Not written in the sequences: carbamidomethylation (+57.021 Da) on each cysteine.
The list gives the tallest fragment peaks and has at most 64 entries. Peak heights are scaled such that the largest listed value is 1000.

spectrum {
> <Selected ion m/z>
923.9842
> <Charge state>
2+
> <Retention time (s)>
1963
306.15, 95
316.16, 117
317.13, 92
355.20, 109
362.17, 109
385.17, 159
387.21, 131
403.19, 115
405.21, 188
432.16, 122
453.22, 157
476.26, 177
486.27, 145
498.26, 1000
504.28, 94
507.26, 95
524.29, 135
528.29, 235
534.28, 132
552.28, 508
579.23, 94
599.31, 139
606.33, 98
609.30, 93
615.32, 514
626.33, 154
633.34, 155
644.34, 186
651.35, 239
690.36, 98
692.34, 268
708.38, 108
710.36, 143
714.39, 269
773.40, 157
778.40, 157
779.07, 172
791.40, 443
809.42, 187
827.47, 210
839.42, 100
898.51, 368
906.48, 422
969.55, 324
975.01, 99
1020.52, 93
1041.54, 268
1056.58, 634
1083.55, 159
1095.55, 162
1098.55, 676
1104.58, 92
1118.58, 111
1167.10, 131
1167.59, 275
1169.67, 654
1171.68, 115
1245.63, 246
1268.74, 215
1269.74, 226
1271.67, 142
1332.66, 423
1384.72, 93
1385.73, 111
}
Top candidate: MGQDFVLSAALVSPQGAR
Estimated confidence: 90%
Modified residues: none | Chemical formula: C80H131N23O25S | Monoisotopic mass: 1845.9407 Da | Intensity explained: 29% | Bonds covered: 11 of 17 | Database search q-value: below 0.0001 | Protein match: DnaK family protein (MXAN_5159, Q1D211) | Position in protein: 472-489 | Protein's organism: Myxococcus xanthus | Neutral mass: 1845.954 Da | Residues the ladder does not order: M1-Q3, P14-R18
Explained peaks: b3 = 317.13, internal DFV = 362.17, b4 = 432.16, y5 = 528.29, b5 = 579.23, y6 = 615.32, y7 = 714.39, y8 = 827.47, y9 = 898.51, y10 = 969.55, y11 = 1056.58, y12 = 1169.67, y13 = 1268.74, y13+i = 1269.74

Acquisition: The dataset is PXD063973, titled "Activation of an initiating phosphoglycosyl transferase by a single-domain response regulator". The sample comes from Myxococcus xanthus DK 1622. The sample: strain: DK1622 background; material: cells. Protein digestion was performed with trypsin. Spectra were recorded on Orbitrap Exploris 480 using HCD fragmentation.